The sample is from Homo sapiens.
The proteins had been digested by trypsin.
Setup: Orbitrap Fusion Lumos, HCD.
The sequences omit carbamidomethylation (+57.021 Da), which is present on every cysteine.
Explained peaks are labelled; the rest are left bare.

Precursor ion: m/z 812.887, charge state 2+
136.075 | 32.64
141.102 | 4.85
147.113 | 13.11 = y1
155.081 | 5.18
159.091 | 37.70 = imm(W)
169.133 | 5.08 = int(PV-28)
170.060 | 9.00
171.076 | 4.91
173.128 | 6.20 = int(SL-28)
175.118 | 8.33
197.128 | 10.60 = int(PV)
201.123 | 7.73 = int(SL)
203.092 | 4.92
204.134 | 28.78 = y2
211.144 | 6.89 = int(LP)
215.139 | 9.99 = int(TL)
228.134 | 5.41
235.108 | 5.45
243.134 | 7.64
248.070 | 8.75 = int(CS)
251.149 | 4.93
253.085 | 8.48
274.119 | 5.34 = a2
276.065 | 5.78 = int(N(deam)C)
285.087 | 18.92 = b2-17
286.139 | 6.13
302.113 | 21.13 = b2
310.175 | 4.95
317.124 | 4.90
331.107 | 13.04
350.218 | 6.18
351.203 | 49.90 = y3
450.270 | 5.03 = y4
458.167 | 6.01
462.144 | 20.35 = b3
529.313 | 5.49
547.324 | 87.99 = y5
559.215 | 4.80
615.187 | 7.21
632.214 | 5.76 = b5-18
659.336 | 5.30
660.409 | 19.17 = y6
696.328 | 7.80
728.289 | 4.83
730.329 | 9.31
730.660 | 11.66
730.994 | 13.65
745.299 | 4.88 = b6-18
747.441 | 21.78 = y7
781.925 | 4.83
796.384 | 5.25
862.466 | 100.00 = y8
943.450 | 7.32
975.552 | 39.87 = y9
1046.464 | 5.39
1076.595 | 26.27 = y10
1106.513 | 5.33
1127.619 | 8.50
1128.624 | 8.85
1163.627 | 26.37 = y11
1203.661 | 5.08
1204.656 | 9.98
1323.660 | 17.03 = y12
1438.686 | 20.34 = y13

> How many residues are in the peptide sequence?
It contains 14 residues.

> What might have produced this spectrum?
WN(deam)CSTLDSLPVFGK (99%)

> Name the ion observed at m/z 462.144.
m/z 462.144 = b3; the first 3 residues (WNC), charge 1+.

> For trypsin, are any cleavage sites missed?
Count: 0.

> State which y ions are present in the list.
y1, y2, y3, y4, y5, y6, y7, y8, y9, y10, y11, y12 and y13.